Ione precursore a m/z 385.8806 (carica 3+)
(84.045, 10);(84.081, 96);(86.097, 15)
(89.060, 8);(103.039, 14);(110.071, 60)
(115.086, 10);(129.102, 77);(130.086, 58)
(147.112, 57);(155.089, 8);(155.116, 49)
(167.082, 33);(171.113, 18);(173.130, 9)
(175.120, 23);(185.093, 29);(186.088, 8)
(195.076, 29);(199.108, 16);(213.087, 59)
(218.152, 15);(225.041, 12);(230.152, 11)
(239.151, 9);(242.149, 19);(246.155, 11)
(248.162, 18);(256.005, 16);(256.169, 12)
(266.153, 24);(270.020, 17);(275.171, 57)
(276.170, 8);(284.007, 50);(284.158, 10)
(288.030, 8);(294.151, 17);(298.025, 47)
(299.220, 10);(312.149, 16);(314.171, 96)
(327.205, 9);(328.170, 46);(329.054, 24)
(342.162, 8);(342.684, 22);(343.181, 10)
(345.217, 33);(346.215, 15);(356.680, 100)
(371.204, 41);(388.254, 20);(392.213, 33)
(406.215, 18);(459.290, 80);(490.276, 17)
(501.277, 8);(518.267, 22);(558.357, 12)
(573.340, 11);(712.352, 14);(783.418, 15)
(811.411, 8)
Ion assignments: y1 147.112; y2 248.162; y3 345.217; b3 371.204; b4 518.267; b5++ 328.170; b6 712.352; b6++ 356.680; b7 811.411; b7++ 406.215; y1-H2O 129.102; y1-NH3 130.086; y2-H2O 230.152; y3-H2O 327.205; y5-H2O++ 242.149; b2-NH3 239.151; a4 490.276; K-NH3 immonium 84.081; H immonium 110.071
Peptide: VRDFHGVPTK
Assignment confidence: 99%
PTMs: none | Monoisotopic mass: 1154.6196 Da | Mass error: +0.3 ppm | Matched intensity: 41% | Cleavages seen: 7 of 9 | Neutral mass: 1154.620 Da | Residues whose order the peaks leave open: V1-D3

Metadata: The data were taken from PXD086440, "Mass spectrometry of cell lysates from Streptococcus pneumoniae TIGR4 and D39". The study's record names Streptococcus pneumoniae TIGR4 and Streptococcus pneumoniae D39. Sample details: strain: D39; genotype: wild type; material: cell lysate; extract: size-exclusion fractions 4-5, >10 kDa, SDS-PAGE band. The protease used was trypsin. Spectra from Q Exactive HF, fragmentation method HCD.